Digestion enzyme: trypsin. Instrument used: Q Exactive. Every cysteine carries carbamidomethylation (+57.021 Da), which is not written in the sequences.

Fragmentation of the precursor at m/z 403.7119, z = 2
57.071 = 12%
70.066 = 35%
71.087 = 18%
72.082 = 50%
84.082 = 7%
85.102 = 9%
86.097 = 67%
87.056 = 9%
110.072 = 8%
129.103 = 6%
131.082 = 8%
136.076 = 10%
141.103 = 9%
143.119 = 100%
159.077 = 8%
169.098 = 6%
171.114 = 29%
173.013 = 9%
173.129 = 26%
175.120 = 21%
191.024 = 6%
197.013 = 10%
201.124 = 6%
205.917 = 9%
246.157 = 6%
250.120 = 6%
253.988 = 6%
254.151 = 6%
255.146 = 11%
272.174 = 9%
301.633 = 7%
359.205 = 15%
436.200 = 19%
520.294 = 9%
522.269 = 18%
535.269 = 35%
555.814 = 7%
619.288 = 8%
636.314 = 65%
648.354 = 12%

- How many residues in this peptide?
  Number of residues: 7.

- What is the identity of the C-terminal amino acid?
  Arginine (R)

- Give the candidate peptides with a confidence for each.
  AVNYSPR
ID confidence: confident

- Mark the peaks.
  175.120 [y1], 272.174 [y2], 359.205 [y3], 522.269 [y4], 636.314 [y5], 171.114 [b2], 255.146 [y2-NH3], 619.288 [y5-NH3], 143.119 [a2], 70.066 [Imm-P], 72.082 [Imm-V], 87.056 [Imm-N], 136.076 [Imm-Y]